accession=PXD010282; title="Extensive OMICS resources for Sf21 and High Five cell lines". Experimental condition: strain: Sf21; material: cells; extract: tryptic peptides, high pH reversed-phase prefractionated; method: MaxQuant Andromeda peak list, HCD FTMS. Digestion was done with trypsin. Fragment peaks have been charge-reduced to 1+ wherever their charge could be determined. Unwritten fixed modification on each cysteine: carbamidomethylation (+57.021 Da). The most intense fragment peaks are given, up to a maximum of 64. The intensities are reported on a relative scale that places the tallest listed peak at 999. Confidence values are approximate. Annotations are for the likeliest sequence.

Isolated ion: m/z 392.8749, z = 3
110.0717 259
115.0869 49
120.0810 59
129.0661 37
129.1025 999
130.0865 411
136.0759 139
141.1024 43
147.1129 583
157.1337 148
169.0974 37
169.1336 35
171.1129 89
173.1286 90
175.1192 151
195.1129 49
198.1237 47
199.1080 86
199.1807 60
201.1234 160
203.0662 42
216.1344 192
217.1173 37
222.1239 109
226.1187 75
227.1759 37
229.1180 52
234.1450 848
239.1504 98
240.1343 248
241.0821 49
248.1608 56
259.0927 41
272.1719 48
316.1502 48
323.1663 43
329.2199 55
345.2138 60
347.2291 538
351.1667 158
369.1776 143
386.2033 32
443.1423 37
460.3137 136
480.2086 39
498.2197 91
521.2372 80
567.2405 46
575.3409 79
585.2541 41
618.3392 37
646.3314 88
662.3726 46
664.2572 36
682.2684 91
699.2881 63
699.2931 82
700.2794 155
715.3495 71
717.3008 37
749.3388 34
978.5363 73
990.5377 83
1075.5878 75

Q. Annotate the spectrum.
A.
m/z 147.11: y(1) +K
m/z 234.15: y(2) +S
m/z 347.23: y(3) +L
m/z 460.31: y(4) +I
m/z 575.34: y(5) +D
m/z 662.37: y(6) +S
m/z 386.20: b(3) +QKE
m/z 717.30: b(6) +ESD
m/z 129.10: y(1)-H2O
m/z 130.09: y(1)-NH3
m/z 216.13: y(2)-H2O
m/z 217.12: y(2)-NH3
m/z 329.22: y(3)-H2O
m/z 239.15: b(2)-H2O
m/z 240.13: b(2)-NH3
m/z 120.08: b(2)-H2O^2+
m/z 369.18: b(3)-NH3
m/z 498.22: b(4)-NH3
m/z 585.25: b(5)-NH3
m/z 699.29: b(6)-H2O
m/z 700.28: b(6)-NH3
m/z 173.13: LS-CO internal
m/z 199.18: IL-CO internal
m/z 201.12: LS internal
m/z 203.07: SD internal
m/z 227.18: IL internal
m/z 229.12: DI internal
m/z 241.08: EE-H2O internal
m/z 259.09: EE internal
m/z 316.15: SDI internal

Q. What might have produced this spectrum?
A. QKEESDILSK
Confidence: 99%
Other contenders: n/a

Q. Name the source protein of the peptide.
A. Ubiquitin carboxyl-terminal hydrolase (LOC126911529, A0A9R0DXM3, Spodoptera frugiperda), residues 67 to 76; the same sequence is also encoded elsewhere (other genes: 2).